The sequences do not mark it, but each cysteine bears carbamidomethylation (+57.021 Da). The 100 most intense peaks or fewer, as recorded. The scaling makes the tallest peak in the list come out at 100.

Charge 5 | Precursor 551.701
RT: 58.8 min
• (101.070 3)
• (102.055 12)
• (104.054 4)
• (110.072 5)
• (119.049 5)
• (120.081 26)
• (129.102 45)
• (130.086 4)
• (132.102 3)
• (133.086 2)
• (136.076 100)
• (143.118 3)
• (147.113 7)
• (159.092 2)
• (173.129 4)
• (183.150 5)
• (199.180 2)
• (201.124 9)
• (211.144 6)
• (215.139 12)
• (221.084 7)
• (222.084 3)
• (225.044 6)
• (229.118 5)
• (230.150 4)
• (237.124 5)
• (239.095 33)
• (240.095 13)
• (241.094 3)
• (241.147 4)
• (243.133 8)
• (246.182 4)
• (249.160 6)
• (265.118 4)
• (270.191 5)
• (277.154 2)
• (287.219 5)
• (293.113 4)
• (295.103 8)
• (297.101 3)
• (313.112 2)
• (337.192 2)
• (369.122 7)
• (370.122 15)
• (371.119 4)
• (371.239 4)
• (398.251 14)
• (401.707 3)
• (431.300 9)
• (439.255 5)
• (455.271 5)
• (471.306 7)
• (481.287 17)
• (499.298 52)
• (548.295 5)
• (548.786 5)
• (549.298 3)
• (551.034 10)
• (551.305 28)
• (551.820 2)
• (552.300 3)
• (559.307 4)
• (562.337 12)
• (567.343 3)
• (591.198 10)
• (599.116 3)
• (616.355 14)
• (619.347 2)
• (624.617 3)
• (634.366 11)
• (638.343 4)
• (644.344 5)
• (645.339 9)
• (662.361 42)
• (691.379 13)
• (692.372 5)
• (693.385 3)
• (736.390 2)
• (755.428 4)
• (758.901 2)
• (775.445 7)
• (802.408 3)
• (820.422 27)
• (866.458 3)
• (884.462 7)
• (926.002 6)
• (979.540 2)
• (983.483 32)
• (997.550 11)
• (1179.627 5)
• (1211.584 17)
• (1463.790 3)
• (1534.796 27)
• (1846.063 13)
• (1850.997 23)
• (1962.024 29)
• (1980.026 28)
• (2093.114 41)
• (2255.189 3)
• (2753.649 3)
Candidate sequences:
- RIQTYLESTKPIIDLYEEMGKVK - 99%
PTMs: none
Elemental formula: C124H204N30O38S
Theoretical neutral mass: 2753.4674 Da
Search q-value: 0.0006
Organism: Mus musculus
Residues the ladder does not order: R1-I2, S8-K10, P11-I13, G20-K21
Fragment matches:
ion	m/z
imm. Q	101.07
imm. E	102.06
imm. M	104.05
y1-18	129.10
y1-17	130.09
imm. Y	136.08
y1	147.11
internal PI-28	183.15
internal ID-28	201.12
internal PI	211.14
internal LE-28	215.14
internal ID	229.12
internal TK	230.15
internal TY-28	237.12
b4-18(2+)	241.15
internal LE	243.13
y2	246.18
internal YL-28	249.16
internal TY	265.12
b2	270.19
internal YL	277.15
internal YE	293.11
y6-18(2+)	337.19
b3	398.25
y7-18(2+)	401.71
y4	431.30
internal PIID	439.26
a4	471.31
b4-18	481.29
b4	499.30
parent-17(5+)	548.30
y9(2+)	548.79
y5	562.34
a5	634.37
b5-18	644.34
b5-17	645.34
b5	662.36
y6	691.38
y13-18(2+)	758.90
b6	775.45
y7-18	802.41
y7	820.42
y16(2+)	926.00
y8	983.48
y10	1211.58
y13	1534.80
y16	1851.00
y17-18	1962.02
y17	1980.03
y18	2093.11

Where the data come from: Organism: Mus musculus. The peptides result from digestion with trypsin. Data were collected on Q Exactive.